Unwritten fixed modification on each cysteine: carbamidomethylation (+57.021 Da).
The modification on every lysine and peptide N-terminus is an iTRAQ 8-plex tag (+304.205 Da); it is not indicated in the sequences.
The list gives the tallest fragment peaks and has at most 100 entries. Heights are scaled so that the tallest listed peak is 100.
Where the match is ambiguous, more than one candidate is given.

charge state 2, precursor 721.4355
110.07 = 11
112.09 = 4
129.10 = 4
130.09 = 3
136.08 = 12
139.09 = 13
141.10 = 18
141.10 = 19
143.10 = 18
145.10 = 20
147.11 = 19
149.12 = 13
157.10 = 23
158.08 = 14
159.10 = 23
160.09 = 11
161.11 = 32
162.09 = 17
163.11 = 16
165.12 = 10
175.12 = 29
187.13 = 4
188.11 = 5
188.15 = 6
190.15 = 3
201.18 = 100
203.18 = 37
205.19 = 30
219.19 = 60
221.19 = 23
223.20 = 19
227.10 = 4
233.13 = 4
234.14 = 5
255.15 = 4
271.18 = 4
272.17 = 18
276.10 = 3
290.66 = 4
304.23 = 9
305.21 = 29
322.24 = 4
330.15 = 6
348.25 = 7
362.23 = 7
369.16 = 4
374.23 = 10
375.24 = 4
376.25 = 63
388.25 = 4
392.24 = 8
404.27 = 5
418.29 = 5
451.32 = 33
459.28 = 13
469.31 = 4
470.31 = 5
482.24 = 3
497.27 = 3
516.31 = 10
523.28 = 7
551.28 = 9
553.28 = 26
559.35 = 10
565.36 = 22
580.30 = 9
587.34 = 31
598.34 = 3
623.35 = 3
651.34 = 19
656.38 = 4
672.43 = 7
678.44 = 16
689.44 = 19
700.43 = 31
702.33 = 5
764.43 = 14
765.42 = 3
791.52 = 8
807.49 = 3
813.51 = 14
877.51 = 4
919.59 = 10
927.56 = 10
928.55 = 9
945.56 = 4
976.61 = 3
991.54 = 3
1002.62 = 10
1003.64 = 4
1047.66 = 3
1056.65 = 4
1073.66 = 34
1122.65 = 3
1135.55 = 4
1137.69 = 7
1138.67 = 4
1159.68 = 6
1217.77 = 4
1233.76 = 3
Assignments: b1 at 376.25, y1 at 451.32, b5-CH4SO at 700.43, b4-CH4SO at 587.34, whole tag at 305.21, y2 at 565.36, b4 at 651.34, precursor-CH4SO²⁺ at 689.44, y3 at 678.44, b5 at 764.43, b6-CH4SO at 813.51, b2-CH4SO at 459.28, y6 at 919.59, b3-CH4SO at 516.31, y7-CH4SO at 1002.62, b3 at 580.30, y4 at 791.52, b2 at 523.28, a1 at 348.25, b6 at 877.51, a4 at 623.35, b7 at 991.54
Candidate peptides:
  AM[+15.9949]GALLNK | 99%
Mods: oxidation on M2
Theoretical neutral mass: 1440.8584 Da
Precursor error: -1.3 ppm
Share of listed intensity explained: 29%
Backbone bonds with an ion: 7 of 7
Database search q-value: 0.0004
Order taken from the database: none

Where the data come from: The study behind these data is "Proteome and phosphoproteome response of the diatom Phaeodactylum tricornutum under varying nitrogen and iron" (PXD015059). Origin (species): Phaeodactylum tricornutum. Sample conditions: material: cells. The protein sample was treated with trypsin for digestion. Instrument of acquisition: LTQ Orbitrap Velos.